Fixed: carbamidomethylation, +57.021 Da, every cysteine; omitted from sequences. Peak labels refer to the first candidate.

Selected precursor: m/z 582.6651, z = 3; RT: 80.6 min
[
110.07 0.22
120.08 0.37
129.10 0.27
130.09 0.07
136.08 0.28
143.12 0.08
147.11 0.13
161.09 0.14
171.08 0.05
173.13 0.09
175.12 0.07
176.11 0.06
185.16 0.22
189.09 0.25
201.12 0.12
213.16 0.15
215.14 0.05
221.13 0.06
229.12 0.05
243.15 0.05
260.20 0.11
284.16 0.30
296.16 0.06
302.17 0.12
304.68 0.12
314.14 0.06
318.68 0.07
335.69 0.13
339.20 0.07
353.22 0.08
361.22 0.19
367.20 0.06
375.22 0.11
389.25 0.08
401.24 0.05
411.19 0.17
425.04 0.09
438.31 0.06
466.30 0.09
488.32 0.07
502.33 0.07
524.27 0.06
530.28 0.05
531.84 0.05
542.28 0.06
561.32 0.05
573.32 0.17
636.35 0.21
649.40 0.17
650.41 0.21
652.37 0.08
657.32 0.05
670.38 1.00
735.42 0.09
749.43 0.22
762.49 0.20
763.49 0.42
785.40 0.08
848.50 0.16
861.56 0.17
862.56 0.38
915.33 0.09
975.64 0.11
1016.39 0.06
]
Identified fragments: {"110.07": "imm. H", "129.10": "y1-H2O", "130.09": "y1-NH3", "147.11": "y1", "260.20": "y2", "314.14": "internal-PTD", "318.68": "b5^2", "335.69": "y6^2", "375.22": "y3", "411.19": "internal-DPPT", "524.27": "internal-PPTDL", "573.32": "y5", "636.35": "b5", "652.37": "y6-H2O", "670.38": "y6", "749.43": "b6", "785.40": "y7", "848.50": "b7"}
Matches:
1. KHEQILVLDPPTDLK - 0.99
Formula: C79H132N20O24 | Calculated monoisotopic mass: 1744.9723 Da | Mass error: +0.6 ppm | Protein: Vesicle-associated membrane protein-associated protein A (VAPA, Q0VCY1) | Residues: 10-24 | Stretches of unproven order: K1-I5, P11-T12

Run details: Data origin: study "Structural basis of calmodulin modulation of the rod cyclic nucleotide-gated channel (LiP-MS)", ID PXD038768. Species: Bos taurus. Sample conditions: material: rod outer segment membranes. The sample was digested using trypsin. Acquisition: HCD on Orbitrap Exploris 480.